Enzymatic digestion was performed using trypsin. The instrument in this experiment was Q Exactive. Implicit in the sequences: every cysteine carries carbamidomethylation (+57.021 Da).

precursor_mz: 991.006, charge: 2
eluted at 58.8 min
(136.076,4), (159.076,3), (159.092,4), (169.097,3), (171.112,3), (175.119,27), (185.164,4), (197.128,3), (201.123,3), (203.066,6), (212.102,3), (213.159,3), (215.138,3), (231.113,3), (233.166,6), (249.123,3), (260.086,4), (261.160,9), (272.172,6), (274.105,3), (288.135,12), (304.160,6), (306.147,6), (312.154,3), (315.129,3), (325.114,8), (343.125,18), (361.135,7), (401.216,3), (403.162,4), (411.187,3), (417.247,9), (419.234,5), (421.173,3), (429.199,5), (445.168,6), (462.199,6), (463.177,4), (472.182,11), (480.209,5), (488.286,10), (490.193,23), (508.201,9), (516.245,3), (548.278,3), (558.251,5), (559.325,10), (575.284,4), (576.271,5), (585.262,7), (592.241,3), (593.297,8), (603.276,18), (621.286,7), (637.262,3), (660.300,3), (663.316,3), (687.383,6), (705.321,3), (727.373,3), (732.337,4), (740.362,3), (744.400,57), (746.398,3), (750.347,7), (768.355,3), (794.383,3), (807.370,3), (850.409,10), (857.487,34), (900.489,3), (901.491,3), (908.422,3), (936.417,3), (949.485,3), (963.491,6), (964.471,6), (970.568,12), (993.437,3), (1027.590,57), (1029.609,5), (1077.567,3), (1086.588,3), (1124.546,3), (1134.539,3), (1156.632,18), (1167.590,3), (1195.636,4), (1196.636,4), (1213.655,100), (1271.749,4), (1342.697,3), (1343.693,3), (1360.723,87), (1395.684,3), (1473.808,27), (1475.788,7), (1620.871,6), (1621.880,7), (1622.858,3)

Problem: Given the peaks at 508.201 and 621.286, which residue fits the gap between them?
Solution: A residue mass of 113.084, that of leucine or isoleucine (L/I), matches the observed gap of 113.085.

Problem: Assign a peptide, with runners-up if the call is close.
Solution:
  SDGTFLFGEGLIGQAALER	almost certain, 99%

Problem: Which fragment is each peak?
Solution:
1213.655 → y12
1360.723 → y13
744.400 → y7
1027.590 → y10
857.487 → y8
175.119 → y1
1473.808 → y14
490.193 → b5-H2O
1156.632 → y11
343.125 → b4-H2O
603.276 → b6-H2O
288.135 → internal GTF-H2O
970.568 → y9
559.325 → y5
488.286 → y4
508.201 → b5
417.247 → y3
261.160 → internal FL
593.297 → a6
621.286 → b6
361.135 → b4
1621.880 → y15 13C
750.347 → b7-H2O
304.160 → y2
233.166 → internal FL-CO
1620.871 → y15
687.383 → y6
306.147 → internal GTF
203.066 → b2
480.209 → a5
260.086 → b3
1196.636 → y12-NH3
1195.636 → y12-H2O
1343.693 → y13-NH3
936.417 → b9-H2O
768.355 → b7
249.123 → internal TF
231.113 → internal TF-H2O
171.112 → internal GL
993.437 → b10-H2O
274.105 → internal DGT
727.373 → y7-NH3
159.076 → internal GT
1342.697 → y13-H2O
421.173 → internal DGTF
807.370 → b8-H2O
740.362 → a7